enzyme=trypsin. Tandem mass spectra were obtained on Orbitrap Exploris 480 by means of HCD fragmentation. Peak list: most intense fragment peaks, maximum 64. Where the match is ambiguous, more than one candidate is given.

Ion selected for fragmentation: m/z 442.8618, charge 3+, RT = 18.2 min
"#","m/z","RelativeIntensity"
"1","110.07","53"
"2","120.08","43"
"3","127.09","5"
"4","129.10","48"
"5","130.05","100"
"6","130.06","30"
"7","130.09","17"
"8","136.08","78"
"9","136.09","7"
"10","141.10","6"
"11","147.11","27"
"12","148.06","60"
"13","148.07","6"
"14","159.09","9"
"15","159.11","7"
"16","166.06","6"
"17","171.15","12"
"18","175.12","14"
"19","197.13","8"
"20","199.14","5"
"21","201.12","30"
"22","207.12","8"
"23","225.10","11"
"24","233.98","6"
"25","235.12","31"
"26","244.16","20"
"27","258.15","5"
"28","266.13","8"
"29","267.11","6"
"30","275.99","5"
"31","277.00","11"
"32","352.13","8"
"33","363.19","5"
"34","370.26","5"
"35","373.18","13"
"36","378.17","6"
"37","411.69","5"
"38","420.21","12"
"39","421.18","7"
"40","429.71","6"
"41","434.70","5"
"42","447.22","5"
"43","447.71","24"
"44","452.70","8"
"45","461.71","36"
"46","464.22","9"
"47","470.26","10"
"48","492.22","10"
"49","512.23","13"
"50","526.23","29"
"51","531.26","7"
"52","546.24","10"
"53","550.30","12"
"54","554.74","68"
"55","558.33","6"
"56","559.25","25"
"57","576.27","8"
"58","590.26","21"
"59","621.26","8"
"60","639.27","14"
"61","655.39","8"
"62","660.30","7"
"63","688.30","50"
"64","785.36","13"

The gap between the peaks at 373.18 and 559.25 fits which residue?
That is a gap of 186.07, so it matches tryptophan (W) (residue mass 186.08).

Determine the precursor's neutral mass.
1325.564 Da [(m/z − 1.00728) × 3].

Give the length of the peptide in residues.
11 residues in total.

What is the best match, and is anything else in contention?
TRDWEPHEGAE
Reliability: 99%

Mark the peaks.
| m/z | ion |
|---|---|
| 110.07 | H immonium |
| 130.05 | y_1-H2O+ |
| 148.06 | y_1+ |
| 159.09 | W immonium |
| 207.12 | internal PH-CO |
| 235.12 | internal PH |
| 267.11 | internal HE |
| 373.18 | b_3+ |
| 421.18 | internal PHEG |
| 452.70 | b_7-H2O++ |
| 461.71 | b_7++ |
| 492.22 | internal PHEGA |
| 526.23 | b_8++ |
| 546.24 | b_9-NH3++ |
| 554.74 | b_9++ |
| 559.25 | b_4+ |
| 590.26 | b_10++ |
| 621.26 | y_6-H2O+ |
| 639.27 | y_6+ |
| 688.30 | b_5+ |
| 785.36 | b_6+ |